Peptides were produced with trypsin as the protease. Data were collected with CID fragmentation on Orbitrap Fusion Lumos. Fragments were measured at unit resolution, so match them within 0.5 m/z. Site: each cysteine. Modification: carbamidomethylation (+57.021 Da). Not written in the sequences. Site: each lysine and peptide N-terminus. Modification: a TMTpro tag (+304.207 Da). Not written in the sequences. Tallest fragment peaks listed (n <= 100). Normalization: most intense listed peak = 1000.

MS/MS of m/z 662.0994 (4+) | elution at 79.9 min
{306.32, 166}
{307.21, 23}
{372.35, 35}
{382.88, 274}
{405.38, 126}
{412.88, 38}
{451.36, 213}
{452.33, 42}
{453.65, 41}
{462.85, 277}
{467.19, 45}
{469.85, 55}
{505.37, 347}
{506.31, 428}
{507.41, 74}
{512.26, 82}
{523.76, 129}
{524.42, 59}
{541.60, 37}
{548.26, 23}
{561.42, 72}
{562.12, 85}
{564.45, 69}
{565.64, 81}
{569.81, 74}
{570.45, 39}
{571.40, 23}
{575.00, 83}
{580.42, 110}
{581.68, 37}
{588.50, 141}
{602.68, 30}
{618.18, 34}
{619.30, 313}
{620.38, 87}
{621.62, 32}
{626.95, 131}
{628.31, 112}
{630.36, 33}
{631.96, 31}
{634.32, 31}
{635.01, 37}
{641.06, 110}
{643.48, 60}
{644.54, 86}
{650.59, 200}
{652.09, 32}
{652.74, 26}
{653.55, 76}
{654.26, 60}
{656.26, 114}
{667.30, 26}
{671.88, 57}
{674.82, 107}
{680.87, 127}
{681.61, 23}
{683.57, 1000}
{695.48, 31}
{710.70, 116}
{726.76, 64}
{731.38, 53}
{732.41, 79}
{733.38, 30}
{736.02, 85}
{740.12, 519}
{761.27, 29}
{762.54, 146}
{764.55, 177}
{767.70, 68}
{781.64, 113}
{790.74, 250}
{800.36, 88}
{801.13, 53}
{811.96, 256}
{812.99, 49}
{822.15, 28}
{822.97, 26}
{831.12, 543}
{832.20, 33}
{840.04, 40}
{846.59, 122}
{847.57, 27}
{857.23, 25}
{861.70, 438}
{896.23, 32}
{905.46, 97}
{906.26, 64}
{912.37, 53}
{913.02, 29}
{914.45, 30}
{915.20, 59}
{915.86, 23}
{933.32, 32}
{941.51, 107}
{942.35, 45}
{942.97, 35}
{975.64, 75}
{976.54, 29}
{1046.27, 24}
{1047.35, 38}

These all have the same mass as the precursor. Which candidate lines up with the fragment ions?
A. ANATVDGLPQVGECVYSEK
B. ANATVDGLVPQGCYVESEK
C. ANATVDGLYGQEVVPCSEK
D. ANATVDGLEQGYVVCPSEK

D fits best.

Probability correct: 99%
Peaks accounted for: 451.36 (y1); 580.42 (y2); 667.30 (y3); 764.55 (y4); 382.88 (y4^2); 462.85 (y5^2); 512.26 (y6^2); 736.02 (y10^2); 800.36 (y11^2); 561.42 (b3); 588.50 (b9^2); 680.87 (b11^2); 762.54 (b12^2); 811.96 (b13^2); 861.70 (b14^2); 941.51 (b15^2); 905.46 (a7); 452.33 (y1 isotope)